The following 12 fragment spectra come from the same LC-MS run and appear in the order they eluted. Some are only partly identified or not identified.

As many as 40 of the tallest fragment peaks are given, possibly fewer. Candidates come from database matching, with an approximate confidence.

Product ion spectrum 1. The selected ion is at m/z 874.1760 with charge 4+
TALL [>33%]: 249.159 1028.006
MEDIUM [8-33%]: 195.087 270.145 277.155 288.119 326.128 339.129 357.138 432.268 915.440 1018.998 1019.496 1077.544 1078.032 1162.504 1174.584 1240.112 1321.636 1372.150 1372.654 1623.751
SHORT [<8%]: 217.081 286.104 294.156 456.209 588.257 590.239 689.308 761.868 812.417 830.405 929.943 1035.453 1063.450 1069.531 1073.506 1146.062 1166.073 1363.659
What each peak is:
  195.087 GH internal
  217.081 DT internal
  249.159 a2
  277.155 b2
  288.119 ADT internal
  294.156 GHV internal
  326.128 MGH internal
  432.268 y3
  761.868 y13²⁺
  812.417 y7
  830.405 y14²⁺
  929.943 y16²⁺
  1018.998 y18-H2O²⁺
  1019.496 y18-NH3²⁺
  1028.006 y18²⁺
  1077.544 y19²⁺
  1146.062 y20²⁺
  1166.073 y21-NH3²⁺
  1174.584 y21²⁺
  1240.112 y22²⁺
  1321.636 y23²⁺
  1363.659 y24-NH3²⁺
  1372.150 y24²⁺
  1372.654 y24²⁺ M+1
Hits:
1. YLADTSVTYMGHVPVAQHNVSC[Carbamidomethyl]IHHGADTRR via the M+1 peak (prob. 0.90)
Modified residues: carbamidomethylation on C22; Formula: C149H230N48O46S2; Bond coverage: 13 of 30; Precursor neutral mass: 3492.675 Da (M+1 peak)

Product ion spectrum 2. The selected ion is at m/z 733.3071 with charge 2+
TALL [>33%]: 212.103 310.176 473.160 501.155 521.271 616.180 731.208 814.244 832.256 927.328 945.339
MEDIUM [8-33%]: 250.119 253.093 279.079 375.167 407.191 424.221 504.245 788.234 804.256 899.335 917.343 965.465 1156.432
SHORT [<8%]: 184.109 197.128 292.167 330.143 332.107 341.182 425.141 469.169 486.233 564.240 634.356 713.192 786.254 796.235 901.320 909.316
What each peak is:
  184.109 PN-CO internal
  212.103 PN internal
  253.093 HD internal
  279.079 a2
  292.167 y2-H2O
  310.176 y2
  332.107 DDT internal
  375.167 PNY internal
  407.191 y3-NH3
  424.221 y3
  425.141 GHDD internal
  469.169 HDDT internal
  473.160 a4
  501.155 b4
  504.245 y4-NH3
  521.271 y4
  616.180 b5
  634.356 y5
  713.192 b6-H2O
  731.208 b6
  804.256 a7
  814.244 b7-H2O
  832.256 b7
  917.343 a8
  927.328 b8-H2O
  945.339 b8
  965.465 y8
  1156.432 b10
Hits:
1. C[Pyro-carbamidomethyl]YGHDDTLPNYK (prob. 0.70)
2. something else (prob. 0.30)
Precursor neutral mass: 1464.600 Da

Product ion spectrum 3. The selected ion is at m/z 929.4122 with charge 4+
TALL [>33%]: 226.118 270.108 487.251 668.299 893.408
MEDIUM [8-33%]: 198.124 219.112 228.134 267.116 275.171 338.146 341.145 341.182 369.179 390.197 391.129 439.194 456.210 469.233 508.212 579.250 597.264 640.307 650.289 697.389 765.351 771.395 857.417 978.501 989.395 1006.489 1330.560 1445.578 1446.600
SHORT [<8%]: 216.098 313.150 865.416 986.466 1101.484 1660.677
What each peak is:
  198.124 PQ-CO internal
  216.098 SAG internal
  226.118 PQ internal
  270.108 PGD internal
  275.171 y3
  338.146 b3
  341.145 PDGA internal
  369.179 PGDV internal
  390.197 y4
  439.194 b4
  456.210 PGDVS internal
  487.251 y5
  508.212 b5-H2O
  579.250 b6-H2O
  597.264 b6
  640.307 a7
  650.289 b7-H2O
  668.299 b7
  697.389 y7
  765.351 b8
  857.417 y8
  865.416 a9
  893.408 b9
  978.501 a10
  986.466 y9
  1006.489 b10
  1101.484 y10
  1330.560 y13
  1445.578 y14
Hits:
1. AEHTSAAPQLPGDVSAGAYDDSKDGGDDEC[Carbamidomethyl]PLPDGAK via the M+1 peak (prob. 0.90)
Modified residues: carbamidomethylation on C30; Formula: C153H233N43O63S; Bond coverage: 16 of 36; Precursor neutral mass: 3713.620 Da (M+1 peak)

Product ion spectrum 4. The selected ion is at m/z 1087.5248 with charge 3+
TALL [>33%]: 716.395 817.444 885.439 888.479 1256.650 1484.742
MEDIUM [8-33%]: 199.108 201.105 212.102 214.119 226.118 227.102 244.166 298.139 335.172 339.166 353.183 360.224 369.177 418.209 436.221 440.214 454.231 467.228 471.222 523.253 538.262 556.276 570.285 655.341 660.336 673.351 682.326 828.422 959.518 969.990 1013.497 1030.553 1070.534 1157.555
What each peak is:
  199.108 TP internal
  214.119 b3
  227.102 PE internal
  298.139 PEA internal
  339.166 SPPG internal
  353.183 PPGT internal
  360.224 y3
  369.177 PEAA internal
  440.214 PEAAA internal
  454.231 PPGTT internal
  471.222 PSTAN internal
  556.276 b7-H2O
  570.285 PSTANV internal
  655.341 b8-H2O
  673.351 b8
  716.395 y7
  817.444 y8
  888.479 y9
  959.518 y10
  1030.553 y11
  1256.650 y13
  1484.742 y15
Hits:
1. AAATSTAVMTEAESPPGTTPMPEAAATPSTANVK via the M+2 peak (prob. 0.90)
Modified residues: none; Formula: C136H224N36O52S2; Bond coverage: 10 of 33; Precursor neutral mass: 3259.553 Da (M+2 peak)

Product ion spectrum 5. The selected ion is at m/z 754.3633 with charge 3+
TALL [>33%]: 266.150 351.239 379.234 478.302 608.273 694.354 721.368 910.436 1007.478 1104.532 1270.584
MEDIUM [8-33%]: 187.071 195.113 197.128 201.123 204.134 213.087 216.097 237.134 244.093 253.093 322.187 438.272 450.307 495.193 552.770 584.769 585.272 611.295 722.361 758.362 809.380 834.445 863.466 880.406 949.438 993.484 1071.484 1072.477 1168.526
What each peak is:
  552.770 y10-CH4SO²⁺
  584.769 y10²⁺
  585.272 y10²⁺ M+1
  694.354 y6-CH4SO
  758.362 y6
  809.380 b8
  880.406 b9
  993.484 b10
  1007.478 y9-CH4SO
  1071.484 y9
  1104.532 y10-CH4SO
  1168.526 y10
Hits:
1. EAGEEVPPAIVPPTDAYTTM[Oxidation]R via the M+1 peak (prob. 0.55)
2. something else (prob. 0.45)
Precursor neutral mass: 2260.068 Da (M+1 peak)

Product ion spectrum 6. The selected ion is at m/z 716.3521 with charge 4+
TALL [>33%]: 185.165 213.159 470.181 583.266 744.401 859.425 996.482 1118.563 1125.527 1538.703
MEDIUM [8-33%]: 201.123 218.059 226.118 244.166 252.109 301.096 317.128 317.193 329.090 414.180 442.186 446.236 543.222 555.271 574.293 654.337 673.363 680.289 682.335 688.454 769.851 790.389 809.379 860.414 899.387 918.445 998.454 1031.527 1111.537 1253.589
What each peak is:
  185.165 a2
  213.159 b2
  218.059 GC[Carbamidomethyl] internal
  252.109 GGH internal
  317.128 VGC[Carbamidomethyl] internal
  317.193 y3
  414.180 PGMQ internal
  446.236 y4
  543.222 PGMQE internal
  574.293 y5
  654.337 a7
  673.363 y6
  682.335 b7
  744.401 y7
  769.851 y14²⁺
  859.425 y8
  860.414 b17-NH3²⁺
  996.482 y9
  1111.537 b11
  1125.527 y10
  1253.589 y11
  1538.703 y14
Hits:
1. LVSMGGHIVGC[Carbamidomethyl]VLPGMQEHDAVQEAAR via the M+1 peak (prob. 0.99)
Modified residues: carbamidomethylation on C11; Formula: C120H197N37O38S3; Bond coverage: 13 of 26; Precursor neutral mass: 2861.379 Da (M+1 peak)

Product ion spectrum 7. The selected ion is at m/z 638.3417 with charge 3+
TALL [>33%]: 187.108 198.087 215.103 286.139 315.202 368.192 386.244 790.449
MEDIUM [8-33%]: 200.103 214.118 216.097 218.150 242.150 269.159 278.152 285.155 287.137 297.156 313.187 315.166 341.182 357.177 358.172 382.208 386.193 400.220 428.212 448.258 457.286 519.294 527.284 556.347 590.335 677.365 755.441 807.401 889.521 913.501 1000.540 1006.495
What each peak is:
  187.108 a2
  198.087 ASG-H2O internal
  200.103 AQ internal
  214.118 AAA internal
  215.103 b2
  216.097 ASG internal
  218.150 y2
  242.150 VAA internal
  286.139 b3
  287.137 ASGA internal
  313.187 VAAA internal
  315.166 VASG internal
  315.202 y3
  357.177 b4
  358.172 SAAQ internal
  386.244 y4
  400.220 a5
  428.212 b5
  448.258 y10-H2O²⁺
  527.284 b6
  556.347 y6
  755.441 y8
  913.501 y10
  1000.540 y11
Hits:
1. DVAAAVASGAVSSAAQVAAPAK via the M+1 peak (prob. 0.99)
Modified residues: none; Formula: C81H138N24O29; Bond coverage: 12 of 21; Precursor neutral mass: 1912.003 Da (M+1 peak)

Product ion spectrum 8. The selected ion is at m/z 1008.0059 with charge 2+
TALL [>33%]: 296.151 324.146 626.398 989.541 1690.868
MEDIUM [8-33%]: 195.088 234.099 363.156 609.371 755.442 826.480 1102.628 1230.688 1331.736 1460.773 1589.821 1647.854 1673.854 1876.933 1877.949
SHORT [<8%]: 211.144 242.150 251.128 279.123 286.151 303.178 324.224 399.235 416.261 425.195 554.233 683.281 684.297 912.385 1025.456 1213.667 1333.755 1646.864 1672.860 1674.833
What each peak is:
  211.144 PL internal
  242.150 QL internal
  286.151 y2-NH3
  296.151 a2
  303.178 y2
  324.146 b2
  399.235 y3-NH3
  416.261 y3
  425.195 b3
  554.233 b4
  609.371 y5-NH3
  626.398 y5
  683.281 b5
  755.442 y6
  826.480 y7
  912.385 b7
  989.541 y8
  1102.628 y9
  1213.667 y10-NH3
  1230.688 y10
  1331.736 y11
  1460.773 y12
  1589.821 y13
  1672.860 y14-H2O
  1673.854 y14-NH3
  1690.868 y14
  1876.933 y15
  1877.949 y15 M+1
Hits:
1. HWTEETQLYAEPLLQR via the M+1 peak (prob. 0.99)
Modified residues: none; Formula: C91H136N24O28; Bond coverage: 13 of 15; Precursor neutral mass: 2013.997 Da (M+1 peak)

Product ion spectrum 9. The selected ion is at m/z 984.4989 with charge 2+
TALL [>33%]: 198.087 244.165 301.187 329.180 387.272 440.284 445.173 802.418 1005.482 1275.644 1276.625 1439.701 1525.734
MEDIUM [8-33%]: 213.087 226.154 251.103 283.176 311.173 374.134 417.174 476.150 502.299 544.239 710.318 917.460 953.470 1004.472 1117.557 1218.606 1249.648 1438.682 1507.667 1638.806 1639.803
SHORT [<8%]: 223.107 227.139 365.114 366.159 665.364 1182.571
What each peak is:
  198.087 b3-H2O
  223.107 SY-CO internal
  251.103 SY internal
  301.187 a4
  311.173 b4-H2O
  329.180 b4
  387.272 y3
  502.299 y4
  665.364 y5
  802.418 y6
  917.460 y7
  1004.472 y8
  1005.482 y8 M+1
  1117.557 y9
  1218.606 y10
  1275.644 y11
  1438.682 y12
  1525.734 y13
  1638.806 y14
  1639.803 y14 M+1
Hits:
1. GTGIISYGTLSDHYDVLR via the M+1 peak (prob. 0.99)
Modified residues: none; Formula: C87H135N23O29; Bond coverage: 12 of 17; Precursor neutral mass: 1966.983 Da (M+1 peak)

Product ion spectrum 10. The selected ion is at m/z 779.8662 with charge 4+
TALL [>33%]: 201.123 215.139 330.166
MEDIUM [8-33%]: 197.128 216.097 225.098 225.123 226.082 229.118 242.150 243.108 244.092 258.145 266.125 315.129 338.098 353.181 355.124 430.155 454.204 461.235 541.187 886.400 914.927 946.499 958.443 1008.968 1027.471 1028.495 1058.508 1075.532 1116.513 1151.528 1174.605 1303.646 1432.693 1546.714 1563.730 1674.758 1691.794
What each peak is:
  201.123 b2
  216.097 QN[Deamidated]-CO internal
  225.098 SH internal
  229.118 VE internal
  242.150 LQ internal
  244.092 QN[Deamidated] internal
  258.145 y2-H2O
  266.125 HQ internal
  315.129 ENA internal
  330.166 b3
  454.204 TSHQ internal
  461.235 y4
  914.927 y15²⁺
  946.499 y8
  958.443 y16²⁺
  1008.968 y17²⁺
  1058.508 y18²⁺
  1075.532 y9
  1151.528 y20²⁺
  1174.605 y10
  1303.646 y11
  1432.693 y12
  1546.714 y13-NH3
  1563.730 y13
  1674.758 y14-NH3
  1691.794 y14
Hits:
1. TVELQN[Deamidated]EADVTSHQMEEVERSLENAEK (prob. 0.40)
2. TVELQNEADVTSHQMEEVERSLENAEK via the M+1 peak (prob. 0.40)
3. TVELQ[Deamidated]NEADVTSHQMEEVERSLENAEK (prob. 0.10)
The 1 Da shift has two readings: isotope or deamidation.
Precursor neutral mass: 3115.436 Da

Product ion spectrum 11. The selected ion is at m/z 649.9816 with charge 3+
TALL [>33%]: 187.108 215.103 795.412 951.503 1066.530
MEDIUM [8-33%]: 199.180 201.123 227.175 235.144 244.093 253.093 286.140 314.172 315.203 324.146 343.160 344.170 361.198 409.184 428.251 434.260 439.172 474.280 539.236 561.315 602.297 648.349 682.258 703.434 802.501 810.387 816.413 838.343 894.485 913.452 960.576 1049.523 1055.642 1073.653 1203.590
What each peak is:
  187.108 a2
  201.123 SL internal
  215.103 b2
  244.093 AGD internal
  253.093 HD internal
  286.140 DVA internal
  314.172 b3
  324.146 WH internal
  343.160 DVAG internal
  344.170 y2-NH3
  361.198 y2
  409.184 HDGV internal
  439.172 DWH internal
  474.280 y3
  561.315 y4
  602.297 y10²⁺
  648.349 y5
  795.412 y6
  894.485 y7
  951.503 y8
  1066.530 y9
  1203.590 y10
Hits:
1. VDVAGDWHDGVFSSLWR via the M+2 peak (prob. 0.99)
Modified residues: none; Formula: C89H124N24O26; Bond coverage: 11 of 16; Precursor neutral mass: 1946.923 Da (M+2 peak)

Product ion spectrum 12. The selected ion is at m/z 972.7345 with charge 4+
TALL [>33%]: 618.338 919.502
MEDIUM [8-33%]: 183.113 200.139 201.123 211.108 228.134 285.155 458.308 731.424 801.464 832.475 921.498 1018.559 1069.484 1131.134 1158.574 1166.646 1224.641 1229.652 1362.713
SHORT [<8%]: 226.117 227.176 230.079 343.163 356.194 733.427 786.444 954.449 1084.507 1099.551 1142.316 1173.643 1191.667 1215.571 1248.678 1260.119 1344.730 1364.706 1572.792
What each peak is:
  183.113 SL-H2O internal
  200.139 a2
  201.123 SL internal
  211.108 b2-NH3
  228.134 b2
  230.079 ND internal
  343.163 b3
  458.308 y4
  618.338 y5
  731.424 y6
  832.475 y7
  919.502 y8
  1018.559 y9
  1158.574 y20²⁺
  1229.652 y11-H2O
  1362.713 y12
  1572.792 b15
Hits:
1. LNDGDASLTKIELSN[Deamidated]PDEERVIDDQTVSTIC[Carbamidomethyl]AVLR (prob. 0.75)
2. LNDGDASLTKIELSNPDEERVIDDQTVSTIC[Carbamidomethyl]AVLR via the M+1 peak (prob. 0.15)
The 1 Da shift has two readings: isotope or deamidation.
Precursor neutral mass: 3886.909 Da

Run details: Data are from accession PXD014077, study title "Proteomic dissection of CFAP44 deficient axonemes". Sampled organism(s): Leishmania mexicana MHOM/GT/2001/U1103. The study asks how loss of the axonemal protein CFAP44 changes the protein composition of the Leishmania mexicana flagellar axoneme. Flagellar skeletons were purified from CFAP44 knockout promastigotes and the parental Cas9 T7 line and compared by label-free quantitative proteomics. Conditions of this sample: strain: MHOM/GT/2001/U1103 Cas9 T7; material: flagellar skeletons (axonemes) of promastigotes; genotype: parental (Cas9 T7); extract: detergent- and salt-insoluble flagellar skeleton fraction. Peptides were produced with trypsin as the protease. The spectra come from Q Exactive, and fragmentation was by HCD.